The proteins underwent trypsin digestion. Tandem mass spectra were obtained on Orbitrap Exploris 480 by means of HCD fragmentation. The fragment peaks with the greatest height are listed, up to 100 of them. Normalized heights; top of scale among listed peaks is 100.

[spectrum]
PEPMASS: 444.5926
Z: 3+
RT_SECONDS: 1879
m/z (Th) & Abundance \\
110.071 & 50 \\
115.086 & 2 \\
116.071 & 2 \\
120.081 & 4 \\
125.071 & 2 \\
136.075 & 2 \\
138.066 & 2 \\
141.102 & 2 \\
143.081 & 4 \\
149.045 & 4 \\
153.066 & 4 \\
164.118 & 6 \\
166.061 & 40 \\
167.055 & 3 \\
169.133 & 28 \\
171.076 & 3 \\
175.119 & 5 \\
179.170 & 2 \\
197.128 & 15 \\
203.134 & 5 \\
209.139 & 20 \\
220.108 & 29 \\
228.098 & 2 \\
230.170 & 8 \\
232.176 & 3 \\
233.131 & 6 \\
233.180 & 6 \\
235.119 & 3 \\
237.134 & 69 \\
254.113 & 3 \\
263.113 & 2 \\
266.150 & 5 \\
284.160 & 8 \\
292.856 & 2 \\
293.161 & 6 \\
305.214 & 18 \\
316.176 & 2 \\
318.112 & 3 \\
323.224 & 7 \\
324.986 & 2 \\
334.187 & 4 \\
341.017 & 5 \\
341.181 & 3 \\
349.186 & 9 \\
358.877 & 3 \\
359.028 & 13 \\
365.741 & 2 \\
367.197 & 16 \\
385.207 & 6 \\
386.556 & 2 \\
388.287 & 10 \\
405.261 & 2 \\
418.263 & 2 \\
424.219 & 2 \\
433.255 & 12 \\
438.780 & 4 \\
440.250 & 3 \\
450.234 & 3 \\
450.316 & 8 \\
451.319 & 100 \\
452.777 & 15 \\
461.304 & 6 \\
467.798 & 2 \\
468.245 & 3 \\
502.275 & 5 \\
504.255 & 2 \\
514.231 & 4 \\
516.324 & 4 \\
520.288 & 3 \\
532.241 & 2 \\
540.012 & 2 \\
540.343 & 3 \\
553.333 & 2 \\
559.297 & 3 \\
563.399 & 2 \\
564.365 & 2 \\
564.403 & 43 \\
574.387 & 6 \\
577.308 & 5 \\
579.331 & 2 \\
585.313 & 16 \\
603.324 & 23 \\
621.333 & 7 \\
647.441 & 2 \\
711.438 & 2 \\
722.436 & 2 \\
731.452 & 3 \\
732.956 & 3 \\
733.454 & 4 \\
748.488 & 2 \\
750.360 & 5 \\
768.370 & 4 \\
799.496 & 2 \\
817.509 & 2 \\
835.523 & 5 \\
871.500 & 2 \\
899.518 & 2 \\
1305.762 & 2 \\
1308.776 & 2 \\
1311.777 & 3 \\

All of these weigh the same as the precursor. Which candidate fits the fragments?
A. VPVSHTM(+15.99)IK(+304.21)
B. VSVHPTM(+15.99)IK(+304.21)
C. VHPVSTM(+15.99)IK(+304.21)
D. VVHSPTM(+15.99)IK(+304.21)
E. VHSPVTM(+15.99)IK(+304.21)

C. Matched b and y ions stand at 7 for A, 6 for B, 10 for C, 6 for D and 7 for E.

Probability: 0.99
Assignments: 110.071 Imm-H | 169.133 int. PV-CO | 197.128 int. PV | 209.139 a2 | 235.119 int. HP | 237.134 b2 | 266.150 int. PVS-H2O | 284.160 int. PVS | 305.214 intact tag | 316.176 b3-H2O | 334.187 b3 | 385.207 int. PVST | 405.261 a4 | 433.255 b4 | 451.319 y1 | 502.275 b5-H2O | 520.288 b5 | 532.241 int. PVSTM(+15.99) | 564.403 y2 | 603.324 b6-H2O | 621.333 b6 | 647.441 y3-CH4SO | 711.438 y3 | 748.488 y4-CH4SO | 750.360 b7-H2O | 768.370 b7 | 835.523 y5-CH4SO | 899.518 y5